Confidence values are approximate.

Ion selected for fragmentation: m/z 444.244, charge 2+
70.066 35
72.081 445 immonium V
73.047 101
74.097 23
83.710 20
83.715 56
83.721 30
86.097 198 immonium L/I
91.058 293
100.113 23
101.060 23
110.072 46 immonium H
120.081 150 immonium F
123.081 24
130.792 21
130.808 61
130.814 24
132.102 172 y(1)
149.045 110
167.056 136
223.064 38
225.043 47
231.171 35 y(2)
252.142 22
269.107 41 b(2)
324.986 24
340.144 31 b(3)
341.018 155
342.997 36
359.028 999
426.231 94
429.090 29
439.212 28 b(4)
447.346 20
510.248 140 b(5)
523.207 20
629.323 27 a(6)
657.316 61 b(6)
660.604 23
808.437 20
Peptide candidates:
1. HMAVAFVL	firm, 99%
Modifications: none
Molecular formula: C42H66N10O9S
Cleavages seen: 6 of 7
Protein: Cytochrome c oxidase subunit 6C (COX6C, P09669)
Organism: Homo sapiens
Observed mass: 886.473 Da
Residues the ladder does not order: H1-M2

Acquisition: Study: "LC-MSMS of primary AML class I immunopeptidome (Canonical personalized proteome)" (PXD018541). The material is from Homo sapiens. Sample conditions: material: leukemic blasts; clinical group: acute myeloid leukemia; extract: MHC class I peptides. The peptides were analyzed without enzymatic digestion. The mass spectrometer was Q Exactive HF.